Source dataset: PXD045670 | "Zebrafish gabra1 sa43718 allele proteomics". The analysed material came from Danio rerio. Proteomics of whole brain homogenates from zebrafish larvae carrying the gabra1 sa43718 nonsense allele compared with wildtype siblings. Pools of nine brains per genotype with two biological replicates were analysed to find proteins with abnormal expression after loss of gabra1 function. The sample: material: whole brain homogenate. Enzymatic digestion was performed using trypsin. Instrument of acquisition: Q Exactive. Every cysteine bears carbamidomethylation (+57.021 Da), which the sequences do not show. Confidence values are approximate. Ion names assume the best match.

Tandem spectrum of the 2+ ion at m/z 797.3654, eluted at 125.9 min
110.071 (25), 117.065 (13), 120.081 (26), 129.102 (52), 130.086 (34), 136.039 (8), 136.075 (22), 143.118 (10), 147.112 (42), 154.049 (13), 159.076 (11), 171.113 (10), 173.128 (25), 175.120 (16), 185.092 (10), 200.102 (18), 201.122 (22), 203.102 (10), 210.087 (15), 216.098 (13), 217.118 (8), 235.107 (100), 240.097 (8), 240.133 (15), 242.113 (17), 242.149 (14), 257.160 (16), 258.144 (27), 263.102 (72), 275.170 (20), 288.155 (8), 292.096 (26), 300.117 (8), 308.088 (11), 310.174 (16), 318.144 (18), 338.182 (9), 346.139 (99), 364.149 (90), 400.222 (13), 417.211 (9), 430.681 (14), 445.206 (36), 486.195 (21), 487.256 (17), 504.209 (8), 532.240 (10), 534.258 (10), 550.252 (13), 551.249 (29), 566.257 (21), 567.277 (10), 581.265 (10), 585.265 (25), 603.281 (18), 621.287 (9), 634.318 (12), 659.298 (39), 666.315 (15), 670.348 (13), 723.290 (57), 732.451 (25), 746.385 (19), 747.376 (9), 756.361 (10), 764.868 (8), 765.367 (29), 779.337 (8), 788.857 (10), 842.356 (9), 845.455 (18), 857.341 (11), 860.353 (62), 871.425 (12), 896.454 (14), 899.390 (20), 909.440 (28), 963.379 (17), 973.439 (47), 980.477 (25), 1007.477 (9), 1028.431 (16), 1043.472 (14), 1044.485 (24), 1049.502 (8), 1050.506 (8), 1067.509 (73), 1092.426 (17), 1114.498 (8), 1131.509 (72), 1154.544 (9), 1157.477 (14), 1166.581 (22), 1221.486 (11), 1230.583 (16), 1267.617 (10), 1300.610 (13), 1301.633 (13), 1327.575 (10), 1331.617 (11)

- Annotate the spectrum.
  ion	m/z
y1 +K	147.11
y2 +Q	275.17
y4 +M[Oxidation]E	551.25
y6 +GD	723.29
y7 +H	860.35
y7++	430.68
y8 +L	973.44
y9 +A	1044.49
y10 +S	1131.51
y10++	566.26
y11 +V	1230.58
y12 +T	1331.62
y12++	666.32
b2 +DF	263.10
b3 +T	364.15
b5 +VS	550.25
b6 +A	621.29
b8 +LH	871.43
b10 +GD	1043.47
y1-H2O	129.10
y1-NH3	130.09
y2-H2O	257.16
y2-NH3	258.14
y6-CH4SO	659.30
y8-CH4SO	909.44
y9-CH4SO	980.48
y10-CH4SO	1067.51
y10-CH4SO++	534.26
y11-CH4SO	1166.58
y12-CH4SO	1267.62
y12-CH4SO++	634.32
b3-H2O	346.14
b4-H2O	445.21
b5-H2O	532.24
b6-H2O	603.28
a2	235.11
precursor-CH4SO++	765.37
precursor-NH3++	788.86
internal SA	159.08
internal TV-CO	173.13
internal TV	201.12
internal TVS	288.16
immonium H	110.07
immonium F	120.08

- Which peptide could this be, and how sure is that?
  1. DFTVSALHGDM[Oxidation]EQK	99%